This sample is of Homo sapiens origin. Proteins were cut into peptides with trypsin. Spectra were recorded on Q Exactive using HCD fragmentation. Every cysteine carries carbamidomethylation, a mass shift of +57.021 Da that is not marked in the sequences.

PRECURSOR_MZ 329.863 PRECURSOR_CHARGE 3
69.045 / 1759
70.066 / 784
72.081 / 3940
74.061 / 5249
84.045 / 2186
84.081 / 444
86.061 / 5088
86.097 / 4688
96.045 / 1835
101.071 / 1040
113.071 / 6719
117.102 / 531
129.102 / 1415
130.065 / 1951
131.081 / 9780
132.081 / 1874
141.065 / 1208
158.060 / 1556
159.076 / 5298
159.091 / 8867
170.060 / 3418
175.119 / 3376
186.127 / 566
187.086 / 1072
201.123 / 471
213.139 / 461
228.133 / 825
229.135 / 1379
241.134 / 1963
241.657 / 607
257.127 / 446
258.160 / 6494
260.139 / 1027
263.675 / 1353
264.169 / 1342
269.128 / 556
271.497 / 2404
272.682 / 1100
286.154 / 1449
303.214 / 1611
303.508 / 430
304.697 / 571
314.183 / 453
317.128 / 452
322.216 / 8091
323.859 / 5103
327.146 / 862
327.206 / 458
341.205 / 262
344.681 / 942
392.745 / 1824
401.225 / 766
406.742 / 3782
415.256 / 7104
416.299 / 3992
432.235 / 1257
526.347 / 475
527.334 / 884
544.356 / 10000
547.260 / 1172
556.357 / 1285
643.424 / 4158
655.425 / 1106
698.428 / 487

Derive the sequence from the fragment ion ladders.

Precursor m/z 329.863 at 3+ works out to 986.567 Da neutral mass.

y ladder from the C-terminus, baseline water + proton = 19.018:
y1 175.119: +156.101 = R
y2 303.214: +128.095 = K
y3 416.299: +113.085 = L/I
y4 544.356: +128.057 = Q
y5 643.424: +99.068 = V
End of the y ladder to MH+: 344.15 = residues left unassigned

Putting the steps together: [344.15]VQLKR. This is not a full sequence. Each L may be isoleucine.

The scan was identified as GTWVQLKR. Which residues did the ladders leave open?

The gap of 344.15 is GTW, calculated 344.148.
Calculated mass 986.566 Da; observed 986.567 Da.

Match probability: 99%
Peak annotations: 72.081 (immonium V), 74.061 (immonium T), 84.045 (immonium Q-NH3), 84.081 (immonium K-NH3), 86.097 (immonium L/I), 101.071 (immonium Q), 131.081 (a2), 141.065 (b2-H2O), 159.076 (b2), 159.091 (immonium W), 175.119 (y1), 228.133 (internal VQ), 258.160 (internal WV-CO), 264.169 (y4-NH3++), 272.682 (y4++), 286.154 (internal WV), 303.214 (y2), 322.216 (y5++), 323.859 (parent-H2O+++), 327.146 (b3-H2O), 406.742 (y6-NH3++), 415.256 (y6++), 416.299 (y3), 526.347 (y4-H2O), 527.334 (y4-NH3), 544.356 (y4), 643.424 (y5)